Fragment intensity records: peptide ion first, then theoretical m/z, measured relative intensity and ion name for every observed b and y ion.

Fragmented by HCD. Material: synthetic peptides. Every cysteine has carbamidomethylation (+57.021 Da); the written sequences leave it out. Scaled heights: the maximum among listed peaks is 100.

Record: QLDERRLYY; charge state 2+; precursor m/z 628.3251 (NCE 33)
182.081 27 y1+
242.150 5 b2+
345.145 11 y2+
385.719 30 y5++
399.714 17 b6++
450.240 100 y6++
456.257 9 b7++
486.219 4 b4+
507.754 12 y7++
537.788 48 b8++
564.296 7 y8++
614.330 10 y4+
770.431 7 y5+
899.473 5 y6+
1014.500 5 y7+

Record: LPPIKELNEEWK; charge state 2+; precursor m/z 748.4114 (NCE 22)
147.113 4 y1+
211.144 28 b2+
308.197 3 b3+
333.192 15 y2+
421.281 5 b4+
462.235 4 y3+
538.275 2 y8++
549.376 4 b5+
591.277 1 y4+
643.343 42 y10++
675.359 3 b11++
678.419 2 b6+
691.869 100 y11++
705.320 3 y5+
791.503 3 b7+
818.404 4 y6+
905.545 2 b8+
947.447 7 y7+
1034.588 2 b9+
1075.542 8 y8+
1163.631 10 b10+
1188.626 4 y9+
1285.679 48 y10+
1349.710 2 b11+
1382.731 1 y11+

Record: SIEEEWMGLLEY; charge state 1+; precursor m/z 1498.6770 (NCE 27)
201.123 4 b2+
330.166 11 b3+
424.208 7 y3+
459.209 20 b4+
588.251 65 b5+
725.354 19 y6+
774.330 87 b6+
905.371 58 b7+
911.433 18 y7+
962.392 100 b8+
1075.476 92 b9+
1188.561 40 b10+
1317.603 17 b11+